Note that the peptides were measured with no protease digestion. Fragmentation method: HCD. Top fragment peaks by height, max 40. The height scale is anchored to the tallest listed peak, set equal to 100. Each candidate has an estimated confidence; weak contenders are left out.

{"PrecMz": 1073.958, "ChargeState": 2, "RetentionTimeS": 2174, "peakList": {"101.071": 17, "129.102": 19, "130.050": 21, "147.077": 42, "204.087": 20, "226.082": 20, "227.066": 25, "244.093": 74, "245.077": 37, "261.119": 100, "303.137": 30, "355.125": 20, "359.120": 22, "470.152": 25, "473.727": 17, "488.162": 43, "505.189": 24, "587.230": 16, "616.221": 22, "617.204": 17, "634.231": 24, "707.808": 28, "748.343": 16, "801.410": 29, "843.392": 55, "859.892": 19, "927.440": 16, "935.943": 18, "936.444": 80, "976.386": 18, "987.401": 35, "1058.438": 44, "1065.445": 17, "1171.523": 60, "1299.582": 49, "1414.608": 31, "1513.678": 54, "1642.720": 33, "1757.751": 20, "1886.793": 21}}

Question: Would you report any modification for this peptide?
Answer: Modifications to report: none.

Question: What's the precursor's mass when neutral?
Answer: The neutral mass is 2145.901 Da, from (m/z − 1.00728) × 2.

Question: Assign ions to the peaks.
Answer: 101.071 Imm-Q; 130.050 y(1)-NH3; 147.077 y(1); 227.066 internal-ED-H2O; 244.093 y(2)-NH3; 245.077 internal-ED; 261.119 y(2); 359.120 b(4); 470.152 b(5)-H2O; 488.162 b(5); 505.189 y(4); 616.221 b(6); 617.204 y(5)-NH3; 634.231 y(5); 707.808 b(13)++; 748.343 b(14)-H2O++; 976.386 y(8); 987.401 b(9); 1058.438 b(10); 1065.445 parent-NH3++; 1171.523 b(11); 1299.582 b(12); 1414.608 b(13); 1513.678 b(14); 1642.720 b(15); 1757.751 b(16); 1886.793 b(17)

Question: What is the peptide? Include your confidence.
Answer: GDGEEQNKEALQDVEDENQ 0.99

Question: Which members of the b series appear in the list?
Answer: b4, b5, b6, b9, b10, b11, b12, b13, b14, b15, b16 and b17.